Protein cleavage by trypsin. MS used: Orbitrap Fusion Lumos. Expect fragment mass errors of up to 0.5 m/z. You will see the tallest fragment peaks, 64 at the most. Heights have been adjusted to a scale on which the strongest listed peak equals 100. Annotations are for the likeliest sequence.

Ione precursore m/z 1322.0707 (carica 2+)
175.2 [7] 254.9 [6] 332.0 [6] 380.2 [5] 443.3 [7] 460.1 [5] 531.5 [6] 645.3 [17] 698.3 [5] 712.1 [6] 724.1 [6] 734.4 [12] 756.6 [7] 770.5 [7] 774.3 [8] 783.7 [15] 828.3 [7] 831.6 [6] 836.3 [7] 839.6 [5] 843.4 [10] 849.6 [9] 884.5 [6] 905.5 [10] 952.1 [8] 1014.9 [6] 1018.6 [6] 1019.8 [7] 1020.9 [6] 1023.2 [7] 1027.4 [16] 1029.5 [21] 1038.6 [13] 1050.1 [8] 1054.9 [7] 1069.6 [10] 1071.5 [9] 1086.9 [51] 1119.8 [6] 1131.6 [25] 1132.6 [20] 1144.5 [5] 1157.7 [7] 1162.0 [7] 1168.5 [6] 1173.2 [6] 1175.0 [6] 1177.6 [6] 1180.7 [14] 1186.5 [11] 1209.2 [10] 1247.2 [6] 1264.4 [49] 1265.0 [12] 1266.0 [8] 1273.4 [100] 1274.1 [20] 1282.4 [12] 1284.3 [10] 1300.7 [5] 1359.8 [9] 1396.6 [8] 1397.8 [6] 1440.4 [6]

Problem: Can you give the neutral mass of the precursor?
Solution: 2642.127 Da, the result of (m/z minus 1.00728) times 2.

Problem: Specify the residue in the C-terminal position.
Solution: R (arginine).

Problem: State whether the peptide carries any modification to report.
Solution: Yes, namely phosphorylation on S7.

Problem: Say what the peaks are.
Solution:
* 175.2 = y1+
* 443.3 = y4-NH3+
* 460.1 = y4+
* 645.3 = b5+ or y6+
* 774.3 = y7+
* 905.5 = y8+
* 1018.6 = y9+
* 1071.5 = b9-H3PO4+
* 1086.9 = y19-H3PO4++
* 1131.6 = y10+
* 1132.6 = y10+ 13C
* 1186.5 = b10-H3PO4+
* 1273.4 = precursor-H3PO4++
* 1284.3 = b10+
* 1359.8 = y12+

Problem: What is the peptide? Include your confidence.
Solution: EEDDRLS[Phospho]EDDLDLLMENAGVER
How sure: 99%

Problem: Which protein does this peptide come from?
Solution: Transcription elongation factor SPT6 (SPT6, P23615), residues 88 to 109.

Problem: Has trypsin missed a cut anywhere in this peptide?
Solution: Missed cleavage count: 1; located after R5.

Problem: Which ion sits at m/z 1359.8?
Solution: The ion at m/z 1359.8 is y12+, corresponding to the last 12 residues (LDLLMENAGVER), charge 1+.